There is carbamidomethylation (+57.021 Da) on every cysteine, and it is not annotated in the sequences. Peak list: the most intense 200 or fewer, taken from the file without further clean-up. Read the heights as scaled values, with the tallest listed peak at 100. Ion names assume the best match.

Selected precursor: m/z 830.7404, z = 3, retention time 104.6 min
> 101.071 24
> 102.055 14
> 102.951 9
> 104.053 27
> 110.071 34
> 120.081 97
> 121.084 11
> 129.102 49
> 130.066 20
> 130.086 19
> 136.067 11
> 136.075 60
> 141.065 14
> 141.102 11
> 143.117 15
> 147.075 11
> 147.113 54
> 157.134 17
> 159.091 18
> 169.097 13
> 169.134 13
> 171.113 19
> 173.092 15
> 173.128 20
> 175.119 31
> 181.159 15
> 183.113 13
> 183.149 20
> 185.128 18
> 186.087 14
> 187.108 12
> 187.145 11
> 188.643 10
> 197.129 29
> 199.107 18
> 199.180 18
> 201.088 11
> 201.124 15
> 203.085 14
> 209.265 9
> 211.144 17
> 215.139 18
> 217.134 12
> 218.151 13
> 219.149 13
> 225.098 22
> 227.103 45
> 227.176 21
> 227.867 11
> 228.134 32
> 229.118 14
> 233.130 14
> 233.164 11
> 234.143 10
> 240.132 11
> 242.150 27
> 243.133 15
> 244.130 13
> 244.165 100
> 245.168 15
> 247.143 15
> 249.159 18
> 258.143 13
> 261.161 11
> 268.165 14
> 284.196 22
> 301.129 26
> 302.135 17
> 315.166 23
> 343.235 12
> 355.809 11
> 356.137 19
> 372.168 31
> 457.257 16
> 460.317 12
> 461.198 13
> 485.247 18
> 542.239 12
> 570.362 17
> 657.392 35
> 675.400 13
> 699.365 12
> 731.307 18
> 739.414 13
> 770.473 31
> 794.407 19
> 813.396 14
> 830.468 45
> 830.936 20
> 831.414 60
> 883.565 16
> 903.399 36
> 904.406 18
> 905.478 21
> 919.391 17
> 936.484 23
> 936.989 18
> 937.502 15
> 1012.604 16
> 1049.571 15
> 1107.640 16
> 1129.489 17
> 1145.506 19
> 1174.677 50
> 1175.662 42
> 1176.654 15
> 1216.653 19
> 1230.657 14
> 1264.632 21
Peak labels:
147.113	y1 +K
244.165	y2 +P
343.235	y3 +V
570.362	y5 +VQ
657.392	y6 +S
770.473	y7 +I
883.565	y8 +I
1012.604	y9 +E
1230.657	y11 +M(+15.99)A
794.407	y14++ +PEM
225.098	b2 +SH
356.137	b3 +M
542.239	b5 +VS
903.399	b8 +VDF
1129.489	b10 +PE
129.102	y1-H2O
130.086	y1-NH3
302.135	SVD internal
315.166	SVQ internal
101.071	immonium Q
102.055	immonium E
104.053	immonium M
110.071	immonium H
120.081	immonium F
121.084	immonium F isotope
245.168	y2 isotope
904.406	b8 isotope
Sequence: SHMVSVDFPEMM(+15.99)AEIISVQVPK (confidence 0.80) or SHMVSVDFPEM(+15.99)MAEIISVQVPK (confidence 0.15)
The peaks do not settle the modification site.
Protein: Androgen receptor (AR, P10275) | Location: 885-906 | Taxon: Homo sapiens | Observed mass: 2489.199 Da

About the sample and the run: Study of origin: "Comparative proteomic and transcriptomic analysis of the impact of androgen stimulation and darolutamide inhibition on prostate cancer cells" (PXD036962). In terms of species, the sample is from Homo sapiens. Recorded for this sample: strain: VCaP; material: prostate cancer cell line. Enzyme used for proteolysis: trypsin. Acquisition: HCD on Q Exactive Plus.